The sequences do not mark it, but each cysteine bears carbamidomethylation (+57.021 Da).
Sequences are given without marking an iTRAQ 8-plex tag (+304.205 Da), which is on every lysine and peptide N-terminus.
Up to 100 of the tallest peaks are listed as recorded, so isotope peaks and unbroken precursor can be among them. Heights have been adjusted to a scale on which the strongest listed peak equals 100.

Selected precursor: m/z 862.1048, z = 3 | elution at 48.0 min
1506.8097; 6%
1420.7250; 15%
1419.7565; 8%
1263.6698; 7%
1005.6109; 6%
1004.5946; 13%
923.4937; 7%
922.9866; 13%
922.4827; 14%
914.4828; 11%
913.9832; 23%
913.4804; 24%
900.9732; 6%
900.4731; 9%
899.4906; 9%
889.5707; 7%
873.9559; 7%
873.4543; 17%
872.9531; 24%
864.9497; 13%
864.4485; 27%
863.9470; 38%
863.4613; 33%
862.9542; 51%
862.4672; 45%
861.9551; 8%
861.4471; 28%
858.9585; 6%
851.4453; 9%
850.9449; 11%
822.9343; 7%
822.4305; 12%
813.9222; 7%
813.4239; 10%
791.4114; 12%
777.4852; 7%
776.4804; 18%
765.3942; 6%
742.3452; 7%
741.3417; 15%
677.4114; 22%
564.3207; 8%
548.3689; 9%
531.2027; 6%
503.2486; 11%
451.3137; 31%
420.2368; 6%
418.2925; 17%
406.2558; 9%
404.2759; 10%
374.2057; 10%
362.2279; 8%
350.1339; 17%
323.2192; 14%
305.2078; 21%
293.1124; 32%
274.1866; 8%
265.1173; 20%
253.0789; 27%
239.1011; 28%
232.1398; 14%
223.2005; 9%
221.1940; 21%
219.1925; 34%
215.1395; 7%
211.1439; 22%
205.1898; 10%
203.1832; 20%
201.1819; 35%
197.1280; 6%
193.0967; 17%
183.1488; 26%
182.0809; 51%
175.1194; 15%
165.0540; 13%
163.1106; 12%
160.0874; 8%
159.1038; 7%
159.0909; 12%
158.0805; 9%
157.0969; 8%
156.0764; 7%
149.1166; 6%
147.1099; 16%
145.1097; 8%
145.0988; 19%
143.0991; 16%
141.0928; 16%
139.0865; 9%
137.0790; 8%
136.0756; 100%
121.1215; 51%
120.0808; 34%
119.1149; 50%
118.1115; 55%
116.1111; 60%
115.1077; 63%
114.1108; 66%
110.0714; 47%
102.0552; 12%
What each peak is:
y1 +Y	182.0809
y2 +G	239.1011
y4 +YE	531.2027
y6 +PI	741.3417
b1 +T	406.2558
b3 +TG	564.3207
b4 +I	677.4114
b5 +V	776.4804
b6 +L	889.5707
b7 +D	1004.5946
b10 +SGD	1263.6698
b12 +GV	1419.7565
b13 +S	1506.8097
b14 2+ +H	822.4305
b15 2+ +T	872.9531
b16 2+ +V	922.4827
y3-H2O	350.1339
b14-H2O 2+	813.4239
b15-H2O 2+	863.9470
b16-H2O 2+	913.4804
internal-PIY	374.2057
internal-PIYE	503.2486
imm. E	102.0552
imm. H	110.0714
imm. Y	136.0756
reporter ion	114.1108
reporter ion	115.1077
reporter ion	116.1111
reporter ion	118.1115
reporter ion	119.1149
reporter ion	121.1215
imm. Y M+1	137.0790
y6 M+1	742.3452
b5 M+1	777.4852
b14-H2O 2+ M+1	813.9222
b14 2+ M+1	822.9343
b15-H2O 2+ M+1	864.4485
b15-H2O 2+ M+2	864.9497
b15 2+ M+1	873.4543
b15 2+ M+2	873.9559
b16-H2O 2+ M+1	913.9832
b16-H2O 2+ M+2	914.4828
b16 2+ M+1	922.9866
b16 2+ M+2	923.4937
Ranked matches: {"TTGIVLDSGDGVSHTVPIYEGY": "99%"}
Modifications: only the fixed ones | Explained intensity: 53%

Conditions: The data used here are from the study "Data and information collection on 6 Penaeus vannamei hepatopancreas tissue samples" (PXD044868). The origin of the sample is Penaeus vannamei. The sample: material: hepatopancreas; treatment: white spot syndrome virus infection; time: 12 h post infection. Enzymatic digestion was performed using trypsin. The experiment used Q Exactive HF as its mass spectrometer.